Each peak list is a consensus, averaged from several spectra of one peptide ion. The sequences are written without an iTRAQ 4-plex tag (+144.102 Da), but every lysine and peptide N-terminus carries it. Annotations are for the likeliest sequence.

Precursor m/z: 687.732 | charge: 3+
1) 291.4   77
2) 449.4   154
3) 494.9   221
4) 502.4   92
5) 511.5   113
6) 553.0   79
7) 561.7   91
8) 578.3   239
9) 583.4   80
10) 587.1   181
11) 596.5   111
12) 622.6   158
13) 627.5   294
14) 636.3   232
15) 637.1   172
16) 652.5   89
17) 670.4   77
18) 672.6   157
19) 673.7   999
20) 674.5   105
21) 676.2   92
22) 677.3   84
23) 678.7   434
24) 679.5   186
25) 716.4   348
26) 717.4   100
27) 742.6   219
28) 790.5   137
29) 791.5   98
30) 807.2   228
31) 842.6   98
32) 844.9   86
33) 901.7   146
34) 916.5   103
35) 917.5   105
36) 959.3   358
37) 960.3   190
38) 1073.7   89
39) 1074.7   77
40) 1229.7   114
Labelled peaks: 673.7 [y10++], 716.4 [b5], 627.5 [b9-H2O++], 578.3 [y4], 636.3 [b9++], 807.2 [b12++], 494.9 [b6++], 742.6 [b11++], 587.1 [b8++], 449.4 [y3], 901.7 [y14++], 790.5 [y6], 717.4 [b5 iso1], 842.6 [b13++], 502.4 [b3], 1073.7 [y9], 844.9 [y13++], 583.4 [b4-H2O], 291.4 [y1], 1074.7 [y9 iso1]
Candidates, best first:
#1 DIEVDKPSVVLEASK - 99%
Mods: only the fixed ones | Matched intensity: 58% | Bonds covered: 11 of 14 | Source protein: Protein TIC 40, chloroplastic (TIC40, Q9FMD5) | Protein positions: 211-225

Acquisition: Taxonomy: Arabidopsis thaliana. Fragmentation: CID. Fragments were measured at unit resolution, so match them within 0.5 m/z.